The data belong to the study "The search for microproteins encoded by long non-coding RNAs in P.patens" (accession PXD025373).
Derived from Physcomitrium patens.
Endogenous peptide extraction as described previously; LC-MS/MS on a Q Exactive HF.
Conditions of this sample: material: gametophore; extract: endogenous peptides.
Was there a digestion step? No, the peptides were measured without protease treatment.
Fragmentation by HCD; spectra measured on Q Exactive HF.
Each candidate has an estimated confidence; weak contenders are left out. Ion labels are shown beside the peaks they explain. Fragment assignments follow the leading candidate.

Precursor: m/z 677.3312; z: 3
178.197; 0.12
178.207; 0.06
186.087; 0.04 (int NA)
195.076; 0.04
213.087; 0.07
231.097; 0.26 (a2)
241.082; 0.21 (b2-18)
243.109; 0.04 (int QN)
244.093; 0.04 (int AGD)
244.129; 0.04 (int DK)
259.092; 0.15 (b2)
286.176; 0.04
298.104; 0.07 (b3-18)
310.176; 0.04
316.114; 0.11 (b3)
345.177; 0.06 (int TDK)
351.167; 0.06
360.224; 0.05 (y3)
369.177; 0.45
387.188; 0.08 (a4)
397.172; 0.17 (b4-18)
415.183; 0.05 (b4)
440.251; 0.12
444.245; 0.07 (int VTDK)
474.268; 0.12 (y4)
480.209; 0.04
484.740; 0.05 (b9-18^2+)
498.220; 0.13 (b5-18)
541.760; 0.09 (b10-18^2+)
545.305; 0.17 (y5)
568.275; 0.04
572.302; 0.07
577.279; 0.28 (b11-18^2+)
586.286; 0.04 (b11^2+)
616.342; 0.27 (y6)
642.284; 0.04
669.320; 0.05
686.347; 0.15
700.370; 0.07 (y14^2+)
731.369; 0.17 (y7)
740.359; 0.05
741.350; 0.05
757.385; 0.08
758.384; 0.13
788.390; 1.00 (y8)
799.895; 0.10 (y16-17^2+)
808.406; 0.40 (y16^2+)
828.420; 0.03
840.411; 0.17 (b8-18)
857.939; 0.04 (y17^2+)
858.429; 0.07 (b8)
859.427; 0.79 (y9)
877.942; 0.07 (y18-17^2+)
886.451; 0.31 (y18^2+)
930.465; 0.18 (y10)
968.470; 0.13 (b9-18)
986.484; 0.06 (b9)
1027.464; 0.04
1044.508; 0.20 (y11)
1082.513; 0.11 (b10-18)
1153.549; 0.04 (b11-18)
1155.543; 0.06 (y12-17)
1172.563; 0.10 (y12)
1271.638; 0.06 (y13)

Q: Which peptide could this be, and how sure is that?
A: EEGVTDKVQNAAGDAANNVK (0.99)

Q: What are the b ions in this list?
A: b2, b3, b4, b8, b9 and b11.

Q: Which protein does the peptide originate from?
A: Uncharacterized protein (LOC112279818, A9S7Z5), residues 67 to 86.

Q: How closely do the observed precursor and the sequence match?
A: Calc. m/z 677.3310, error +0.3 ppm.

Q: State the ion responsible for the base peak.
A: It is y8 at m/z 788.390: the last 8 residues (GDAANNVK), charge 1+.